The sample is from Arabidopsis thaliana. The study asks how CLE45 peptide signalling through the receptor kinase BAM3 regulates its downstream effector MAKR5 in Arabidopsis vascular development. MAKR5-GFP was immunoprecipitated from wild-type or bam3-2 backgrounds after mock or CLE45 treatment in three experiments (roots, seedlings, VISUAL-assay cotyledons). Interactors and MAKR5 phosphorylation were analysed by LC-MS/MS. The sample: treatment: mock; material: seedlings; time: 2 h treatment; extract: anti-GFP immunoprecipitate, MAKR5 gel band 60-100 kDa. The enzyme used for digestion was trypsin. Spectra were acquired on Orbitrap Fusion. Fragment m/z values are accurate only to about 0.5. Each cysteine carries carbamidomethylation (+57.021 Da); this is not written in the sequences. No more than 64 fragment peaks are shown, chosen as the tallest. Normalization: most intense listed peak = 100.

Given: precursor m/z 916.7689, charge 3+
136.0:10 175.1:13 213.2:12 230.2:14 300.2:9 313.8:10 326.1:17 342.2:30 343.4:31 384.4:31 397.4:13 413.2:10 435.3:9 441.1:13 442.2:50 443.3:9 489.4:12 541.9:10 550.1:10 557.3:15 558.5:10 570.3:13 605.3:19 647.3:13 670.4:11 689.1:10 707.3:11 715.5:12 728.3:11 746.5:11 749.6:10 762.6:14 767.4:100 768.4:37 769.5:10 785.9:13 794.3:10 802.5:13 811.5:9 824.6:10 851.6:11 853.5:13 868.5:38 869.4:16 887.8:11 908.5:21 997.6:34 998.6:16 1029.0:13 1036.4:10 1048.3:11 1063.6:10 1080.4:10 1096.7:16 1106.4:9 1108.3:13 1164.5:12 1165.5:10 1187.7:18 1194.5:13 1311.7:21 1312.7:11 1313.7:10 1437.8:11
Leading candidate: IKEAYADDEEFPDEVETPIDVPAR
Certainty: high
Formula: C121H182N28O45; Mass error: +1.3 ppm; Cleavages seen: 11 of 23; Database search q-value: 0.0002; Stretches of unproven order: I1-Y5, A6-E10, P12-D13, D20-A23
Assignments: 175.1 is y1, 557.3 is y5, 670.4 is y6, 767.4 is y7, 384.4 is y7(2+), 868.5 is y8, 997.6 is y9, 1096.7 is y10, 1437.8 is y13, 605.3 is b5, 1164.5 is b10, 1311.7 is b11, 762.6 is b13(2+), 1063.6 is y19-H2O(2+), 343.4 is y3 or a3, 442.2 is y4 or b4, 136.0 is imm Y, 768.4 is y7 13C, 869.4 is y8 13C, 998.6 is y9 13C, 1165.5 is b10 13C, 1312.7 is b11 13C